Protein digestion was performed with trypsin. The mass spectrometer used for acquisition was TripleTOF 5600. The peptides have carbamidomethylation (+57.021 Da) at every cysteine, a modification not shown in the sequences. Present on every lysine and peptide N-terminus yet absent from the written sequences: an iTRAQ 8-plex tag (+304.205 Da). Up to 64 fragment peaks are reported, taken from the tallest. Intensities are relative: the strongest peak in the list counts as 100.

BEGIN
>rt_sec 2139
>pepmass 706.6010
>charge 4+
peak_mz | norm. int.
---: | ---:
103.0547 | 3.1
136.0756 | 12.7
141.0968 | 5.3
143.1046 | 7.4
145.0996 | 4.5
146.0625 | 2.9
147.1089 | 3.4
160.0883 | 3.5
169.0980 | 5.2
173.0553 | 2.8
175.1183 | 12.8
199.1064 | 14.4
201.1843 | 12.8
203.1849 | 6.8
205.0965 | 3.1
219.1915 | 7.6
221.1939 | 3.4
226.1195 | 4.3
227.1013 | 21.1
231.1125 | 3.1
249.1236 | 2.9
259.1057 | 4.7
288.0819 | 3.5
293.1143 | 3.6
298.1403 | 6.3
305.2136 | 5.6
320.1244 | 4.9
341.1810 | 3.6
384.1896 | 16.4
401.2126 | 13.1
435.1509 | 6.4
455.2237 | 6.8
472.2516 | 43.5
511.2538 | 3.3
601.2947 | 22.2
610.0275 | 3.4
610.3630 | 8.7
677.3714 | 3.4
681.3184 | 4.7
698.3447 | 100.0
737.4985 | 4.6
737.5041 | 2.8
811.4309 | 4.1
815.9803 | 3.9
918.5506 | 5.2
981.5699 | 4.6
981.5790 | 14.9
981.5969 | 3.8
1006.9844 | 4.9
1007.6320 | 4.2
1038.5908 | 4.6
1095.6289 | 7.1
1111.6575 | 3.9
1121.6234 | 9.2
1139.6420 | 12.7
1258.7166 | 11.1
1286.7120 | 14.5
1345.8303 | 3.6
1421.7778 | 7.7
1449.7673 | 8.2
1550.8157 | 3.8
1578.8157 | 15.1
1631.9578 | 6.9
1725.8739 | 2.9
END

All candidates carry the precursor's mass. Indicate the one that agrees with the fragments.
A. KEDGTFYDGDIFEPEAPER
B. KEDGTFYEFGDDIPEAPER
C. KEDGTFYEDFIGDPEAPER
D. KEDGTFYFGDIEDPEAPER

Chosen: B (KEDGTFYEFGDDIPEAPER). Matched b and y ion counts: 12 for A, 15 for B, 12 for C and 11 for D.

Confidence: 99%
Peaks accounted for: 136.0756: immonium Y; 169.0980: internal-AP; 173.0553: internal-DG; 175.1183: y1; 199.1064: internal-PE-CO; 205.0965: internal-FG; 227.1013: internal-PE; 231.1125: internal-TF-H2O; 249.1236: internal-TF; 288.0819: internal-GDD; 293.1143: internal-YE; 298.1403: internal-PEA; 305.2136: cleaved tag; 320.1244: internal-FGD; 384.1896: y3-NH3; 401.2126: y3; 435.1509: internal-FGDD; 455.2237: y4-NH3; 472.2516: y4; 601.2947: y5; 681.3184: y6-NH3; 698.3447: y6; 737.5041: b1; 811.4309: y7; 981.5790: b3; 1006.9844: b12²⁺; 1038.5908: b4; 1111.6575: a5; 1121.6234: b5-H2O; 1139.6420: b5; 1258.7166: a6; 1286.7120: b6; 1421.7778: a7; 1449.7673: b7; 1550.8157: a8; 1578.8157: b8; 1725.8739: b9